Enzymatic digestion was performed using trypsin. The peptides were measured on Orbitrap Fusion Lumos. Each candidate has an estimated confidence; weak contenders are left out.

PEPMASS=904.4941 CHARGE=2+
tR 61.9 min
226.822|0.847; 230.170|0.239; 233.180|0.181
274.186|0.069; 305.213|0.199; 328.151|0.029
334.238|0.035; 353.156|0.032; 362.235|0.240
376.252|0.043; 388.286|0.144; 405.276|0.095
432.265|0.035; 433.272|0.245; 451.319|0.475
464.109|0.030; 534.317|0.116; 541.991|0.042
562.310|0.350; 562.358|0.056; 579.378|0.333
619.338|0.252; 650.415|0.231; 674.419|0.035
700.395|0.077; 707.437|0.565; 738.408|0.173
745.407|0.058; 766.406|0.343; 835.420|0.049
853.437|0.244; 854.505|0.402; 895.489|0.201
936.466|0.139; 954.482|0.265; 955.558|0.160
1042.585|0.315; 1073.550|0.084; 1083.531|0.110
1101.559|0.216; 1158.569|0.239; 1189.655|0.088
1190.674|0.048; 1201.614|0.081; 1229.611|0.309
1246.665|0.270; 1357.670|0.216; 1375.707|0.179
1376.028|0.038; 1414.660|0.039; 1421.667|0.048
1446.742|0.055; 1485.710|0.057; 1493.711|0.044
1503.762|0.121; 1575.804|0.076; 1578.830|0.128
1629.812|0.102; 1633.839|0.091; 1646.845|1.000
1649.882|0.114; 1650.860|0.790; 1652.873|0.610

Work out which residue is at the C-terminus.
Lysine (K).

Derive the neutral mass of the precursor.
Neutral mass: 1806.974 Da; formula: (m/z − 1.00728) × 2.

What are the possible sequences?
[TMTpro]-GAEGFSTFGAQK[TMTpro] [confident, 99%]

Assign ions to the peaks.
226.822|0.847 [?]; 230.170|0.239 [?]; 233.180|0.181 [?]
274.186|0.069 [?]; 305.213|0.199 [whole tag]; 328.151|0.029 [?]
334.238|0.035 [a1]; 353.156|0.032 [?]; 362.235|0.240 [b1]
376.252|0.043 [?]; 388.286|0.144 [?]; 405.276|0.095 [a2]
432.265|0.035 [?]; 433.272|0.245 [b2]; 451.319|0.475 [y1]
464.109|0.030 [?]; 534.317|0.116 [a3]; 541.991|0.042 [?]
562.310|0.350 [b3]; 562.358|0.056 [?]; 579.378|0.333 [y2]
619.338|0.252 [b4]; 650.415|0.231 [y3]; 674.419|0.035 [?]
700.395|0.077 [?]; 707.437|0.565 [y4]; 738.408|0.173 [a5]
745.407|0.058 [?]; 766.406|0.343 [b5]; 835.420|0.049 [b6-H2O]
853.437|0.244 [b6]; 854.505|0.402 [y5]; 895.489|0.201 [parent-H2O(2+)]
936.466|0.139 [b7-H2O]; 954.482|0.265 [b7]; 955.558|0.160 [y6]
1042.585|0.315 [y7]; 1073.550|0.084 [?]; 1083.531|0.110 [?]
1101.559|0.216 [b8]; 1158.569|0.239 [b9]; 1189.655|0.088 [y8]
1190.674|0.048 [?]; 1201.614|0.081 [a10]; 1229.611|0.309 [b10]
1246.665|0.270 [y9]; 1357.670|0.216 [b11]; 1375.707|0.179 [y10]
1376.028|0.038 [?]; 1414.660|0.039 [?]; 1421.667|0.048 [?]
1446.742|0.055 [y11]; 1485.710|0.057 [?]; 1493.711|0.044 [?]
1503.762|0.121 [?]; 1575.804|0.076 [?]; 1578.830|0.128 [?]
1629.812|0.102 [?]; 1633.839|0.091 [?]; 1646.845|1.000 [?]
1649.882|0.114 [?]; 1650.860|0.790 [?]; 1652.873|0.610 [?]

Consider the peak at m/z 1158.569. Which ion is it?
The ion b9 gives the peak at m/z 1158.569; it corresponds to the first 9 residues (GAEGFSTFG), charge 1+.

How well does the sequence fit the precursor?
m/z calculated: 904.4953. Resulting error: -1.4 ppm.